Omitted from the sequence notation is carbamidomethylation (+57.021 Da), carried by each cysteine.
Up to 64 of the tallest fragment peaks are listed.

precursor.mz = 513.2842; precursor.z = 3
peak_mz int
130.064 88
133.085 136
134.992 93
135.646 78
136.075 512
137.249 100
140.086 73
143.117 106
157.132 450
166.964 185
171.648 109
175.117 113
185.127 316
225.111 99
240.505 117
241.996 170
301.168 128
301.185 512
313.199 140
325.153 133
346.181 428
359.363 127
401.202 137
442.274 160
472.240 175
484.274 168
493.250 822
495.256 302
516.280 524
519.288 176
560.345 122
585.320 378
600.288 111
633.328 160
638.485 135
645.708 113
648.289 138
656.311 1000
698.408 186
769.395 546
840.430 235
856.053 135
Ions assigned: 175.117 [y1 +R] | 346.181 [y3 +GN] | 493.250 [y4 +F] | 656.311 [y5 +Y] | 769.395 [y6 +L] | 840.430 [y7 +A] | 185.127 [b2 +AI] | 585.320 [b6] | 698.408 [b7 +L] | 157.132 [a2] | 401.202 [int(IATD)] | 495.256 [int(ALYF)] | 136.075 [imm Y]
ID: AIIATDLALYFGNR
Estimated probability: 99%
Calculated mass: 1536.8300 Da; Backbone bonds with an ion: 8 of 13; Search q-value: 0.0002; Source protein: cAMP and cAMP-inhibited cGMP 3',5'-cyclic phosphodiesterase 10A (PDE10A, Q9Y233); Position in protein: 895-908; Species: Homo sapiens; Stretches of unproven order: A1-I2, I3-D6, G12-N13

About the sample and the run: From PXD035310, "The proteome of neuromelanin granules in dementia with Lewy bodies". In terms of species, the sample is from Homo sapiens. Enzyme used for proteolysis: trypsin. MS/MS on Orbitrap Fusion Lumos, fragmentation by HCD.